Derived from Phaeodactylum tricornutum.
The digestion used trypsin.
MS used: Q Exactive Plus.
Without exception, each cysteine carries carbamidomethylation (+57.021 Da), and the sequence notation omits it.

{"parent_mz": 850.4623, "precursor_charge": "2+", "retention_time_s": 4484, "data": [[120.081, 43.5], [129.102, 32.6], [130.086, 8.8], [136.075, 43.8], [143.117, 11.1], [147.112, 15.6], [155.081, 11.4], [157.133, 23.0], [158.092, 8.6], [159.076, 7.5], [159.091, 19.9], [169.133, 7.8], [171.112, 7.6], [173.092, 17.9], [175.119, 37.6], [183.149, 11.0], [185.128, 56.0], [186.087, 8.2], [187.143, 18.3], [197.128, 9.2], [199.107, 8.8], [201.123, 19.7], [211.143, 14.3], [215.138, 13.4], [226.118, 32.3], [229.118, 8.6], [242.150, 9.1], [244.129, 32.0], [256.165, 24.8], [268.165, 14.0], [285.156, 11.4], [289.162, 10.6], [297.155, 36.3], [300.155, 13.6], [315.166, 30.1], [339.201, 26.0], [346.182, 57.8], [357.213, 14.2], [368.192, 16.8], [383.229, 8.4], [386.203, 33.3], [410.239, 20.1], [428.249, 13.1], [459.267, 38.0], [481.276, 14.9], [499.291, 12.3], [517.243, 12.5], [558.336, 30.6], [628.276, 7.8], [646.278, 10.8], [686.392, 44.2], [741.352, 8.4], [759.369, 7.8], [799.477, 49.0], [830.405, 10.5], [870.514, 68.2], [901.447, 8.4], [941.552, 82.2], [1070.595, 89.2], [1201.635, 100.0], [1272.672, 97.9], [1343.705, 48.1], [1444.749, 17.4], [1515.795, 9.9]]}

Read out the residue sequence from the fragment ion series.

Neutral precursor mass: 1698.910 Da, from m/z 850.4623 at charge 2+.

With water plus a proton (19.018) as the starting point, the y ladder from the C-terminus reads:
y1 175.119: +156.101 = R
y2 289.162: +114.043 = N
y3 346.182: +57.020 = G
y4 459.267: +113.085 = L/I
y5 558.336: +99.069 = V
y6 686.392: +128.056 = Q
y7 799.477: +113.085 = L/I
y8 870.514: +71.037 = A
y9 941.552: +71.038 = A
y10 1070.595: +129.043 = E
y11 1201.635: +131.040 = M
y12 1272.672: +71.037 = A
y13 1343.705: +71.033 = A
y14 1444.749: +101.044 = T
y15 1515.795: +71.046 = A
The gap from the last y ion to the whole peptide (MH+) is 184.12, which corresponds to maybe A + L/I; order not shown

b-ion series, N-terminus onward, starting at 1.007 (a proton):
b2 185.128: +184.121 = maybe A + L/I; order not shown
b3 256.165: +71.037 = A
b4 357.213: +101.048 = T
b5 428.249: +71.036 = A
b6 499.291: +71.042 = A
b8 759.369: +260.078 = maybe E + M; order not shown
b9 830.405: +71.036 = A
b10 901.447: +71.042 = A

Combined: <gap 184.121>ATAAMEAALQVLGNR. These steps give only the mass of each gap. L stands for leucine or isoleucine, which have the same mass.

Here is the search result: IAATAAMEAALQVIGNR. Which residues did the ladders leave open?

184.121: IA, 184.121 by calculation
The whole peptide comes to 1698.909 Da, against 1698.910 measured.

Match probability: 99%
Fragment ions: 143.117 int IG-CO; 155.081 int AT-H2O; 157.133 a2; 158.092 y1-NH3; 171.112 int IG; 173.092 int AT; 175.119 y1; 185.128 b2; 226.118 int AAT-H2O; 242.150 int LQ; 244.129 int AAT; 256.165 b3; 285.156 int IGN; 289.162 y2; 315.166 int AATA; 339.201 b4-H2O; 346.182 y3; 357.213 b4; 410.239 b5-H2O; 428.249 b5; 459.267 y4; 481.276 b6-H2O; 499.291 b6; 558.336 y5; 686.392 y6; 741.352 b8-H2O; 759.369 b8; 799.477 y7; 830.405 b9; 870.514 y8; 901.447 b10; 941.552 y9; 1070.595 y10; 1201.635 y11; 1272.672 y12; 1343.705 y13; 1444.749 y14; 1515.795 y15